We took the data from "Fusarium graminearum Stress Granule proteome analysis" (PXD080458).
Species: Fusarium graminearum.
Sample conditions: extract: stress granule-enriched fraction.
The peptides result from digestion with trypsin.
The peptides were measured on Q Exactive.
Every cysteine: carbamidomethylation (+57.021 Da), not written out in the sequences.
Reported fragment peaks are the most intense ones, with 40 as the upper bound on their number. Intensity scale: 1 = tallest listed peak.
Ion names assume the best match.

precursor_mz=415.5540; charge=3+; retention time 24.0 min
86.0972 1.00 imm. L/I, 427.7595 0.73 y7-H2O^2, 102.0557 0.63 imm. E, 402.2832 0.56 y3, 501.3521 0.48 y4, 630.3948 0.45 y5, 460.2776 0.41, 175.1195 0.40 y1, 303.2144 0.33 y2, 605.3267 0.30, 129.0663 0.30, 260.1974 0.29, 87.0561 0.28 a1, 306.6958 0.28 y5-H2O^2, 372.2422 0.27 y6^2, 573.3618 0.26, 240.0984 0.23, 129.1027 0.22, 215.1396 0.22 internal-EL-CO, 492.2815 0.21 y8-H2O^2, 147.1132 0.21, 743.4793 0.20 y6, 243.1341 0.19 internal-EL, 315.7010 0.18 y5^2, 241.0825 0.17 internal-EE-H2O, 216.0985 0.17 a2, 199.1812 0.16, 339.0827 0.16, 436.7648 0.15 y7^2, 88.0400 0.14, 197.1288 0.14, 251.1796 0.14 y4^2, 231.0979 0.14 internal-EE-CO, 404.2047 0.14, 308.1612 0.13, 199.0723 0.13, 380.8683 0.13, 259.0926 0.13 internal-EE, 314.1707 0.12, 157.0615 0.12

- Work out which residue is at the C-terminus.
  Arginine (R)

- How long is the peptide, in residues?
  The peptide is 10 residues long.

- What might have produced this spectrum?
  * NEEELEVVKR (confidence 99%)

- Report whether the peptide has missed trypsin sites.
  1 skipped, after K9.

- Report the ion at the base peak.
  m/z 86.0972 is identified as imm. L/I, representing the immonium ion of leucine or isoleucine.